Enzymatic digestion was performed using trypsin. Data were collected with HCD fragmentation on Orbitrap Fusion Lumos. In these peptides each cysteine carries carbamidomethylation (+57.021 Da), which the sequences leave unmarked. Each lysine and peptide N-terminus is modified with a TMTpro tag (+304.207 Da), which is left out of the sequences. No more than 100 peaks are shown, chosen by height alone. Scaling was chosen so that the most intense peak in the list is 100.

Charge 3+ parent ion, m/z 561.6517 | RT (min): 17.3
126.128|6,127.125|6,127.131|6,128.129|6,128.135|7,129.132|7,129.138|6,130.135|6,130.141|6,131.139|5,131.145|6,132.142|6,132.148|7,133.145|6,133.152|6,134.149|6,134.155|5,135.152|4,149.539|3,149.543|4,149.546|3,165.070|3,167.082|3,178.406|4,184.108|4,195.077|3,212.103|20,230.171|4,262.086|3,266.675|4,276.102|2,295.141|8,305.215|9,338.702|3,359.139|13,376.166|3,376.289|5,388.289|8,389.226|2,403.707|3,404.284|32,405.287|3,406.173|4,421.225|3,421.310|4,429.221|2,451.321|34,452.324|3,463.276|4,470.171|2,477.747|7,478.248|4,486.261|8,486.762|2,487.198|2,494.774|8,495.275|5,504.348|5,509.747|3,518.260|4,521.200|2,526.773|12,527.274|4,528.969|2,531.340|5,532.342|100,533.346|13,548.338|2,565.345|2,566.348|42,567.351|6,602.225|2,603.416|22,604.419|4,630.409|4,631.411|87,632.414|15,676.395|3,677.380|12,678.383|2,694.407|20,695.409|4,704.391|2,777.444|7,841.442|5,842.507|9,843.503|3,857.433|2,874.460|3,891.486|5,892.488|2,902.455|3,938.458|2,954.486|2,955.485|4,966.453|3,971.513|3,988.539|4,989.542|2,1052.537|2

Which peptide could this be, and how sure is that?
VQVPNM(ox)QDK [99%]

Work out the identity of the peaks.
* 126.128 = reporter
* 127.125 = reporter
* 127.131 = reporter
* 128.129 = reporter
* 128.135 = reporter
* 129.132 = reporter
* 129.138 = reporter
* 130.135 = reporter
* 130.141 = reporter
* 131.139 = reporter
* 131.145 = reporter
* 132.142 = reporter
* 132.148 = reporter
* 133.145 = reporter
* 133.152 = reporter
* 134.149 = reporter
* 134.155 = reporter
* 135.152 = reporter
* 184.108 = internal-PN-28
* 212.103 = internal-PN
* 262.086 = internal-NM(ox)
* 276.102 = internal-M(ox)Q
* 305.215 = tag ion
* 338.702 = y3-18^2
* 359.139 = internal-PNM(ox)
* 376.289 = a1
* 389.226 = y4-64^2
* 404.284 = b1
* 405.287 = b1 13C
* 421.225 = y4^2
* 451.321 = y1
* 452.324 = y1 13C
* 487.198 = internal-PNM(ox)Q
* 494.774 = y6-64^2
* 495.275 = y6-64^2 13C
* 504.348 = a2
* 518.260 = y6-17^2
* 526.773 = y6^2
* 527.274 = y6^2 13C
* 532.342 = b2
* 533.346 = b2 13C
* 548.338 = y2-18
* 566.348 = y2
* 567.351 = y2 13C
* 602.225 = internal-PNM(ox)QD
* 603.416 = a3
* 604.419 = a3 13C
* 631.411 = b3
* 632.414 = b3 13C
* 676.395 = y3-18
* 677.380 = y3-17
* 678.383 = y3-17 13C
* 694.407 = y3
* 695.409 = y3 13C
* 777.444 = y4-64
* 841.442 = y4
* 842.507 = b5
* 843.503 = b5 13C
* 891.486 = y5-64
* 892.488 = y5-64 13C
* 938.458 = y5-17
* 955.485 = y5
* 988.539 = y6-64
* 989.542 = y6-64 13C
* 1052.537 = y6

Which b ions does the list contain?
b1, b2, b3 and b5.